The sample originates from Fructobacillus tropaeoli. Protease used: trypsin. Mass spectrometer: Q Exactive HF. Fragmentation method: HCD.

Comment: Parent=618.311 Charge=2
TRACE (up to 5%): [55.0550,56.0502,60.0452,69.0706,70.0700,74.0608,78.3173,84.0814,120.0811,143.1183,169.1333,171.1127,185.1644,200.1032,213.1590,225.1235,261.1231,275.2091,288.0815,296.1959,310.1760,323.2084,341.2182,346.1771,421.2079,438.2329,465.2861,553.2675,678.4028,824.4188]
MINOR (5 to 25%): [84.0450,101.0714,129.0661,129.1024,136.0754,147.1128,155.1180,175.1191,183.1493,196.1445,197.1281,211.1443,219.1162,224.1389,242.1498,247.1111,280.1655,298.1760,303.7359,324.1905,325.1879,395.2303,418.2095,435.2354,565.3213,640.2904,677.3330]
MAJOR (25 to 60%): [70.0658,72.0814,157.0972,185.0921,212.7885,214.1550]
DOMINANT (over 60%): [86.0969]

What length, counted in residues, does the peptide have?
Length: 10 residues.

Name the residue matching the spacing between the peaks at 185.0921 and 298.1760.
The residue matching the gap of 113.0839 is leucine or isoleucine (L/I), residue mass 113.0841.

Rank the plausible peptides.
SPINFNQPYR (near certain)

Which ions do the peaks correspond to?
a1	60.0452
immonium P	70.0658
immonium Q-NH3	84.0450
immonium L/I	86.0969
immonium Q	101.0714
immonium F	120.0811
immonium Y	136.0754
a2	157.0972
y1	175.1191
internal PI-CO	183.1493
b2	185.0921
internal PI	211.1443
internal PY	261.1231
b3-H2O	280.1655
b3	298.1760
internal PIN	325.1879
y3-NH3	418.2095
y3	435.2354
y5	677.3330
Likely co-fragmented peptide: QIVAALSDQYK (2+, m/z 618.34): y1 147.1128, b2 242.1498, y2 310.1760, b3 341.2182, y3 438.2329, y5 640.2904, y7 824.4188